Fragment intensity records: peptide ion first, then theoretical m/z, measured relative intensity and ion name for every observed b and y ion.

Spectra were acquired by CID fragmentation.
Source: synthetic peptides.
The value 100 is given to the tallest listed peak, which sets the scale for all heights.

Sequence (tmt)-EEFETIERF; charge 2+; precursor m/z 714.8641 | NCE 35
322.187 : 25.0 = y2
359.213 : 21.0 = b1
451.230 : 5.0 = y3
488.255 : 37.0 = b2
564.314 : 5.0 = y4
632.325 : 100.0 = b8 2+
635.324 : 20.0 = b3
665.362 : 59.0 = y5
764.366 : 73.0 = b4
794.404 : 14.0 = y6
865.414 : 46.0 = b5
941.473 : 46.0 = y7
978.498 : 37.0 = b6
1070.515 : 28.0 = y8
1107.541 : 63.0 = b7

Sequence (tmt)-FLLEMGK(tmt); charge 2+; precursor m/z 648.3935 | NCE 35
376.276 : 18.0 = y1
377.239 : 83.0 = b1
433.297 : 64.0 = y2
490.323 : 92.0 = b2
564.338 : 100.0 = y3
603.407 : 74.0 = b3
693.380 : 87.0 = y4
732.449 : 94.0 = b4
806.464 : 90.0 = y5
863.490 : 33.0 = b5
919.548 : 73.0 = y6
920.511 : 44.0 = b6

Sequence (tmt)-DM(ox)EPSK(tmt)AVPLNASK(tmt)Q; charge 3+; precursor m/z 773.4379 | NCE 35
493.795 : 5.0 = y7 2+
581.813 : 5.0 = b6 2+
591.366 : 5.0 = y3
617.331 : 35.0 = b7 2+
621.275 : 20.0 = b3
662.403 : 5.0 = y4
666.865 : 100.0 = b8 2+
828.955 : 5.0 = b11 2+
849.519 : 30.0 = y12 2+
864.474 : 5.0 = b12 2+
986.583 : 80.0 = y7
987.558 : 45.0 = y14 2+

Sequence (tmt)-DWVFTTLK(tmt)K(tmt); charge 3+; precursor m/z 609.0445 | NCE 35
345.197 : 41.3 = b1
367.270 : 8.7 = y2 2+
376.276 : 26.1 = y1
423.812 : 17.4 = y3 2+
474.336 : 21.7 = y4 2+
524.860 : 28.3 = y5 2+
531.276 : 23.9 = b2
598.394 : 41.3 = y6 2+
630.345 : 26.1 = b3
647.929 : 39.1 = y7 2+
725.429 : 23.9 = b8 2+
733.534 : 15.2 = y2
740.968 : 100.0 = y8 2+
777.413 : 13.0 = b4
846.618 : 6.5 = y3
878.461 : 8.7 = b5
947.665 : 6.5 = y4
979.509 : 4.3 = b6
1048.713 : 4.3 = y5
1092.593 : 2.2 = b7
1195.781 : 4.3 = y6

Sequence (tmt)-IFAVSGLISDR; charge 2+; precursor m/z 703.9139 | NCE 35
290.146 : 1.0 = y2
343.254 : 41.0 = b1
377.178 : 4.0 = y3
490.323 : 38.0 = b2
561.360 : 36.0 = b3
603.346 : 4.0 = y5
660.428 : 46.0 = b4
747.400 : 48.0 = y7
804.482 : 21.0 = b6
846.468 : 27.0 = y8
917.505 : 73.0 = y9
1030.650 : 26.0 = b8
1064.573 : 100.0 = y10
1117.682 : 5.0 = b9
1232.709 : 45.0 = b10

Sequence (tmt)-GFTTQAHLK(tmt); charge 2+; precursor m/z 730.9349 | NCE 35
287.192 : 20.0 = b1
376.276 : 100.0 = y1
434.260 : 23.1 = b2
463.785 : 1.5 = y6 2+
486.759 : 20.0 = b7 2+
489.360 : 92.3 = y2
514.309 : 4.6 = y7 2+
535.308 : 23.1 = b3
543.301 : 3.1 = b8 2+
587.843 : 29.2 = y8 2+
626.419 : 72.3 = y3
636.355 : 20.0 = b4
697.456 : 47.7 = y4
764.414 : 50.8 = b5
825.514 : 18.5 = y5
835.451 : 80.0 = b6
926.562 : 36.9 = y6
972.510 : 81.5 = b7
1027.610 : 29.2 = y7
1085.594 : 49.2 = b8
1174.678 : 24.6 = y8

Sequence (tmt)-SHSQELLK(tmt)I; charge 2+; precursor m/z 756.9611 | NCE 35
317.202 : 9.0 = b1
399.701 : 3.0 = b5 2+
454.261 : 13.0 = b2
456.243 : 2.0 = b6 2+
489.360 : 28.0 = y2
512.785 : 3.0 = b7 2+
541.293 : 9.0 = b3
598.864 : 12.0 = y8 2+
602.444 : 21.0 = y3
669.352 : 14.0 = b4
691.414 : 100.0 = b8 2+
715.528 : 28.0 = y4
798.394 : 24.0 = b5
844.570 : 14.0 = y5
911.478 : 21.0 = b6
972.629 : 14.0 = y6
1024.562 : 24.0 = b7
1059.661 : 28.0 = y7
1196.720 : 14.0 = y8

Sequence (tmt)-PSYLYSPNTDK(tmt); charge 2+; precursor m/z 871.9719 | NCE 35
376.276 : 93.0 = y1
414.255 : 19.0 = b2
491.303 : 9.0 = y2
577.318 : 49.0 = b3
592.350 : 9.0 = y3
690.402 : 80.0 = b4
706.393 : 8.0 = y4
803.446 : 100.0 = y5
853.466 : 78.0 = b5
890.478 : 71.0 = y6
940.498 : 78.0 = b6
1037.551 : 2.0 = b7
1053.541 : 75.0 = y7
1151.593 : 9.0 = b8
1166.625 : 43.0 = y8
1252.641 : 4.0 = b9
1329.689 : 12.0 = y9
1367.668 : 92.0 = b10
1416.721 : 6.0 = y10

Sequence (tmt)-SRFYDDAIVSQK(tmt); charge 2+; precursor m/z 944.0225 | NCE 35
376.276 : 30.0 = y1
473.303 : 6.0 = b2
504.334 : 8.0 = y2
542.767 : 1.0 = b7 2+
591.366 : 18.0 = y3
648.843 : 1.0 = b9 2+
690.435 : 16.0 = y4
756.388 : 3.0 = b11 2+
783.435 : 6.0 = b4
785.925 : 8.0 = y11 2+
803.519 : 9.0 = y5
874.556 : 94.0 = y6
898.462 : 100.0 = b5
989.583 : 68.0 = y7
1013.489 : 84.0 = b6
1084.526 : 3.0 = b7
1104.610 : 7.0 = y8
1197.610 : 7.0 = b8
1267.673 : 2.0 = y9
1296.679 : 11.0 = b9
1383.711 : 3.0 = b10
1414.742 : 6.0 = y10
1511.769 : 6.0 = b11

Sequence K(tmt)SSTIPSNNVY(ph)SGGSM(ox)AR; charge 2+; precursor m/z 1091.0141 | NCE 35
393.191 : 2.0 = y3
445.297 : 24.0 = b2
480.223 : 4.0 = y4
532.329 : 12.0 = b3
569.223 : 1.0 = y10 2+
579.819 : 5.0 = b9 2+
594.266 : 4.0 = y6
626.245 : 4.0 = y11 2+
629.354 : 3.0 = b10 2+
633.377 : 23.0 = b4
681.298 : 13.0 = y7
718.287 : 31.0 = y13 2+
746.461 : 100.0 = b5
794.385 : 4.0 = b12 2+
822.895 : 11.0 = b13 2+
843.514 : 7.0 = b6
851.406 : 1.0 = b14 2+
868.869 : 7.0 = y16 2+
894.922 : 12.0 = b15 2+
924.328 : 13.0 = y8
968.440 : 24.0 = b16 2+
1023.397 : 47.0 = y9
1044.589 : 50.0 = b8
1137.439 : 15.0 = y10
1158.632 : 13.0 = b9
1251.482 : 18.0 = y11
1257.700 : 12.0 = b10
1338.514 : 12.0 = y12
1435.567 : 77.0 = y13
1500.730 : 3.0 = b11
1548.651 : 12.0 = y14
1587.762 : 8.0 = b12
1649.699 : 8.0 = y15
1736.731 : 8.0 = y16
1788.837 : 3.0 = b15

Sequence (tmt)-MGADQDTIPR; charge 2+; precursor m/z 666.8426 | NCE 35
272.172 : 9.0 = y2
361.211 : 7.0 = b1
385.256 : 2.0 = y3
418.232 : 4.0 = b2
486.303 : 100.0 = y4
489.269 : 6.0 = b3
601.330 : 1.0 = y5
604.296 : 65.0 = b4
729.389 : 49.0 = y6
732.355 : 4.0 = b5
844.416 : 4.0 = y7
847.382 : 100.0 = b6
915.453 : 3.0 = y8
948.429 : 10.0 = b7
972.474 : 13.0 = y9
1061.513 : 16.0 = b8
1158.566 : 4.0 = b9

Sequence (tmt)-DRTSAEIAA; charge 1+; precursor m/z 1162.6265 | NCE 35
345.197 : 2.0 = b1
501.298 : 5.0 = b2
689.378 : 2.0 = b4
760.415 : 9.0 = b5
818.437 : 100.0 = y8
889.458 : 48.0 = b6
1002.542 : 10.0 = b7
1073.579 : 25.0 = b8

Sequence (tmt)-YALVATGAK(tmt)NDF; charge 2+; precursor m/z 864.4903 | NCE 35
393.234 : 17.0 = b1
464.271 : 28.0 = b2
576.317 : 3.0 = y9 2+
577.355 : 50.0 = b3
667.416 : 21.0 = b9 2+
676.423 : 45.0 = b4
724.437 : 16.0 = b10 2+
747.460 : 29.0 = b5
752.414 : 10.0 = y4
781.951 : 100.0 = b11 2+
823.451 : 7.0 = y5
848.508 : 13.0 = b6
880.473 : 21.0 = y6
905.529 : 6.0 = b7
976.567 : 8.0 = b8
981.520 : 27.0 = y7
1052.557 : 53.0 = y8
1151.626 : 30.0 = y9
1264.710 : 16.0 = y10
1333.824 : 1.0 = b9
1335.747 : 15.0 = y11

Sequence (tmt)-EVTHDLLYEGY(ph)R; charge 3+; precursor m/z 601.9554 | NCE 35
348.698 : 6.0 = b4 2+
359.213 : 2.0 = b1
384.142 : 1.0 = y5 2+
406.211 : 98.0 = b5 2+
418.149 : 2.0 = y2
440.684 : 2.0 = y6 2+
458.281 : 4.0 = b2
462.753 : 100.0 = b6 2+
475.170 : 22.0 = y3
497.226 : 2.0 = y7 2+
519.295 : 57.0 = b7 2+
554.739 : 1.0 = y8 2+
559.329 : 11.0 = b3
623.269 : 3.0 = y9 2+
665.348 : 25.0 = b9 2+
693.859 : 3.0 = b10 2+
696.388 : 4.0 = b4
767.276 : 76.0 = y5
811.415 : 4.0 = b5
815.374 : 3.0 = b11 2+
880.360 : 32.0 = y6
924.499 : 1.0 = b6
993.444 : 9.0 = y7
1037.583 : 1.0 = b7
1108.471 : 5.0 = y8